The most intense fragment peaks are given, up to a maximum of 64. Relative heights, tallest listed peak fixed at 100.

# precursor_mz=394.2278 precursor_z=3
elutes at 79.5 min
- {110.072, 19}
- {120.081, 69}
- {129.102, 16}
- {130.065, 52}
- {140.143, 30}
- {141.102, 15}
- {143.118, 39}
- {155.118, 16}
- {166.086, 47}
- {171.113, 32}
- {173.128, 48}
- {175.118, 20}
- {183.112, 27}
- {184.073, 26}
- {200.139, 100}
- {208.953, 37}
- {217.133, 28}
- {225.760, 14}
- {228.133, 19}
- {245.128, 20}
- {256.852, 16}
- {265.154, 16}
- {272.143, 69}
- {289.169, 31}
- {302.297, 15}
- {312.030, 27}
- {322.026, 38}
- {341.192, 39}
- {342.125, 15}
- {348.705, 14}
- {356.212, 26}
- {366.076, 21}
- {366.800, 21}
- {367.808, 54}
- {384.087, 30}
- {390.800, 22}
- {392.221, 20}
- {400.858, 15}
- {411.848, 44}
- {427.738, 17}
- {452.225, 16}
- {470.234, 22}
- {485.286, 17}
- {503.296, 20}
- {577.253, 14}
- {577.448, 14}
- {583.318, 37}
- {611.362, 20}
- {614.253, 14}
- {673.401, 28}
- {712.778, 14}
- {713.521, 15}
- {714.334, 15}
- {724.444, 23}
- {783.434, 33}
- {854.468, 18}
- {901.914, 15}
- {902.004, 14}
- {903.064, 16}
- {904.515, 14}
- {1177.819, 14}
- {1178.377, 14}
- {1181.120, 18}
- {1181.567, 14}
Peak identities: 341.192 = y3, 470.234 = y4, 583.318 = y5, 348.705 = y6++, 783.434 = y7, 392.221 = y7++, 854.468 = y8, 427.738 = y8++, 356.212 = y10+++, 228.133 = b2, 129.102 = y1-H2O, 452.225 = y4-H2O, 200.139 = a2, 110.072 = Imm-H
Candidate: NLVASLLEHGK (almost certain)
Modified residues: none | Monoisotopic mass: 1179.6612 Da | Mass error: +0.3 ppm | Share of listed intensity explained: 24% | Backbone bonds with an ion: 8 of 10 | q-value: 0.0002 | Precursor neutral mass: 1179.662 Da

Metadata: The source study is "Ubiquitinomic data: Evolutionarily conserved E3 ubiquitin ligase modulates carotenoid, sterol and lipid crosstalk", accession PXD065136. Sample origin: Phaffia rhodozyma. Enzymatic digestion was performed using trypsin. Fragmentation was carried out by HCD, with Q Exactive HF-X as the instrument.